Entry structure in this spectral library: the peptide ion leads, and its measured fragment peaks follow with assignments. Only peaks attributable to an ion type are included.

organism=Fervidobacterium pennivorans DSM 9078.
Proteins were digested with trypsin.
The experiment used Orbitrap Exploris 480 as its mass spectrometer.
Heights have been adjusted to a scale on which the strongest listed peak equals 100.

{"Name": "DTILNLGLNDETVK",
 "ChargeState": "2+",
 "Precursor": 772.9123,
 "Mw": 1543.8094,
 "productMz": [875.45,312.16,129.10,1102.57,988.53,330.17,1215.66,217.08,147.11,705.34,818.43,130.09,1085.54],
 "height": [100,83,65,57,42,39,34,33,29,24,19,15,15],
 "assignment": ["y8","b3-H2O","y1-H2O","y10","y9","b3","y11","b2","y1","y6","y7","y1-NH3","y10-NH3"]}
Confidence: almost certain, 99%

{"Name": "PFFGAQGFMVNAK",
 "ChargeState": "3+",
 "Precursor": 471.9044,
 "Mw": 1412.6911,
 "productMz": [120.08,562.30,217.13,431.26,129.10,332.19,245.13,520.26,147.11,449.22,766.39,177.10,129.07,492.26,218.15,315.17,709.37,130.09,214.12,205.10],
 "height": [100,24,19,19,16,15,14,13,11,10,9,8,7,7,7,6,5,5,5,4],
 "assignment": ["F immonium","y5","a2","y4","y1-H2O","y3","b2","b5","y1","b4","y7","internal FG-CO","internal GA","a5","y2","y3-NH3","y6","y1-NH3","internal VN","internal FG"]}
Confidence: almost certain, 99%